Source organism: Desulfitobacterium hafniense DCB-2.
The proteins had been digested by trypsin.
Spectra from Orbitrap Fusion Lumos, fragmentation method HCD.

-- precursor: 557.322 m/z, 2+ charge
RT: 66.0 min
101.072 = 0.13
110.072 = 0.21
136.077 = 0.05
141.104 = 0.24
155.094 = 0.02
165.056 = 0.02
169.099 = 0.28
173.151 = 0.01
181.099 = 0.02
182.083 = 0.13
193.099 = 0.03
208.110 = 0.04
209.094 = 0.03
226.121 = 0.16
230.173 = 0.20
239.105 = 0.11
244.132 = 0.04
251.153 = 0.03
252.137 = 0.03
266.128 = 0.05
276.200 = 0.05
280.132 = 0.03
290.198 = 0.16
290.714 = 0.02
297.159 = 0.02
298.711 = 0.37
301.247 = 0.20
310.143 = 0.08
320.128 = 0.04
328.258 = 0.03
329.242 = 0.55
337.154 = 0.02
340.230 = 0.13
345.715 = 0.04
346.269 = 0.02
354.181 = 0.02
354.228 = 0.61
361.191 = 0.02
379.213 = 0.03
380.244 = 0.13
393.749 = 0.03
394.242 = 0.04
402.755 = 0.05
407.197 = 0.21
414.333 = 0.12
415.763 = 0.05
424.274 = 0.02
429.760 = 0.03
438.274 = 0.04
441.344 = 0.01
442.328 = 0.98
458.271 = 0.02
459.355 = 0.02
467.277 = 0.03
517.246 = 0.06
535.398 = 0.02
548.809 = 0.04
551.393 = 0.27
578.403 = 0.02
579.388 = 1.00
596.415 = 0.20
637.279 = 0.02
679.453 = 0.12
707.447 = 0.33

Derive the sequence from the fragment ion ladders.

The 2+ precursor at m/z 557.322 corresponds to a neutral mass of 1112.629 Da.

y ions read from the C-terminal end; the starting point is water plus a proton (19.018):
y1 182.083: +163.065 = Y
y2 239.105: +57.022 = G
y3 310.143: +71.038 = A
y4 407.197: +97.054 = P
How far from the last y ion to MH+? 706.44 = an open gap

Starting from a proton (1.007), the b series reads from the N-terminus:
b1 329.242: +328.235 = V with the terminal +229.16
b2 442.328: +113.086 = L/I
b3 579.388: +137.060 = H
b4 707.447: +128.059 = Q

Match: (tmt)-VIHQPAGY, calculated mass 1112.618 Da. Caveat: nothing in these steps tells L from I.

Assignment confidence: confident, 99%
Fragment ions: [(579.388, "b3"), (442.328, "b2"), (354.228, "b4(2+)"), (329.242, "b1"), (707.447, "b4"), (169.099, "internal-PA"), (551.393, "a3"), (141.104, "internal-PA-28"), (407.197, "y4"), (110.072, "imm H"), (301.247, "a1"), (230.173, "cleaved tag"), (226.121, "internal-QP"), (101.072, "imm Q"), (182.083, "y1"), (679.453, "a4"), (414.333, "a2"), (239.105, "y2"), (310.143, "y3"), (402.755, "b5(2+)"), (266.128, "internal-HQ"), (136.077, "imm Y"), (548.809, "p-17(2+)"), (345.715, "b4-17(2+)"), (394.242, "b5-17(2+)"), (438.274, "b6(2+)"), (251.153, "internal-IH"), (429.760, "b6-17(2+)"), (379.213, "internal-IHQ"), (393.749, "b5-18(2+)"), (297.159, "internal-QPA"), (458.271, "b7-17(2+)"), (354.181, "internal-QPAG")]